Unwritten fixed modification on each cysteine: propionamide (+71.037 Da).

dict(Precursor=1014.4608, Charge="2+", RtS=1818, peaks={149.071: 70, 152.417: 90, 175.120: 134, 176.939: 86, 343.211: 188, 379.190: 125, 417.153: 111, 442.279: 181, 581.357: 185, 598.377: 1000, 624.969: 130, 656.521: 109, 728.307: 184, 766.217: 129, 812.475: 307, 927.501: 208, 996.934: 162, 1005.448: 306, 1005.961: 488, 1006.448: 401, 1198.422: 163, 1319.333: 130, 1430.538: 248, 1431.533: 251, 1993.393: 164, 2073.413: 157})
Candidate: EAENFHEEDDVDVRPAR
P(correct): 90%
Mods: none; Formula: C84H126N26O33; Calculated mass: 2026.8981 Da; Precursor mass error: +4.4 ppm; Matched intensity: 64%; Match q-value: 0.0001; Organism: Homo sapiens; Neutral mass: 2026.907 Da
Annotation:
175.12: y(1)
343.21: y(3)
581.36: y(5)-NH3
598.38: y(5)
728.31: b(6)
812.48: y(7)
927.50: y(8)
1005.45: prec-H2O++
1005.96: prec-NH3++
1198.42: b(10)-H2O
1430.54: b(12)
1431.53: b(12) isotope

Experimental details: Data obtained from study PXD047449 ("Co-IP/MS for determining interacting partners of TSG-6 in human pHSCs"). The sample comes from Homo sapiens. The sample: material: primary hepatic stellate cells; treatment: vehicle (PBS); time: 1 h; extract: anti-His tag co-immunoprecipitation. The sample was digested using trypsin. Acquisition details: instrument Orbitrap Fusion, fragmentation HCD.